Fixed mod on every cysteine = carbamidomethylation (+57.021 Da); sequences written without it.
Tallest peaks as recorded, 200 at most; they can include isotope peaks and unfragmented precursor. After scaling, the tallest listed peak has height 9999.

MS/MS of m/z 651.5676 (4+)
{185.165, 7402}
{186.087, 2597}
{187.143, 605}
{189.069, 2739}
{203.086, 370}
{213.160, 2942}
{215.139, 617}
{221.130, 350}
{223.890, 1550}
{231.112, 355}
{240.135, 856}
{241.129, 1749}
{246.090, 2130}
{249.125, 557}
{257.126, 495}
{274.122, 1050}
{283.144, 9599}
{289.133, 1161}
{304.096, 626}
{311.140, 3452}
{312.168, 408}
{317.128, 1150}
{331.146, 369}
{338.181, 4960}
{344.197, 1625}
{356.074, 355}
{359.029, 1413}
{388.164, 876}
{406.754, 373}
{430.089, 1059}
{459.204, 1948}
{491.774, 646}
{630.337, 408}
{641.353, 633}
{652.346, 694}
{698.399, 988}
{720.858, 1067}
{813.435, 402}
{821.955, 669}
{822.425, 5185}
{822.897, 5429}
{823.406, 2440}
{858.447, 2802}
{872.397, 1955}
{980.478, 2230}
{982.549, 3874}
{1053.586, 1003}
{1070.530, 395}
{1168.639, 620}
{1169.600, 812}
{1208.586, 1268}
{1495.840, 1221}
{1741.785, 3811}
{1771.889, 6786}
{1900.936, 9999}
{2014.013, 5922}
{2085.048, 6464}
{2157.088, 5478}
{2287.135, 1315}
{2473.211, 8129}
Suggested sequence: MGGAMAAIEKGFFQEEIRNNAYR
Match probability: 0.90
Formula: C113H175N33O34S2 | Calculated monoisotopic mass: 2602.2421 Da | Precursor error: -0.3 ppm | Bonds covered: 8 of 22 | Protein match: Methylmalonyl-CoA mutase, large subunit (mut, A0A060HUM7) | Location: 407-429 | Order not fixed by the main ion series: M1-G2, M5-A6, K10-A21, Y22-R23
Marked peaks: 338.181 y(2) +YR | 1771.889 y(14) | 1900.936 y(15) +E | 2014.013 y(16) +I | 2085.048 y(17) +A | 2287.135 y(19) +MA | 189.069 b(2) +MG | 246.090 b(3) +G | 317.128 b(4) +A | 289.133 a(4) | 186.087 int. GGA | 274.122 int. AMA | 331.146 int. GAMA

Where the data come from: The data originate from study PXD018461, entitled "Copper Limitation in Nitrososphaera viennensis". Source species: Nitrososphaera viennensis EN76. Biomass filtered, bead-beating lysis, TRIzol protein extraction, methanol/acetone wash, in-solution Lys-C/trypsin digestion, desalting; 0.5 µg peptides on EASY-Spray C18, label-free DDA HCD on Q Exactive Plus. Experimental condition: strain: EN76; material: cells; treatment: copper limitation (TETA chelator); time: 13 days; extract: TRIzol protein extract. The digest was prepared with trypsin. Analysis was carried out on Q Exactive Plus. These are deconvoluted peaks, so an ion of higher charge, the precursor included, can appear at its 1+ m/z.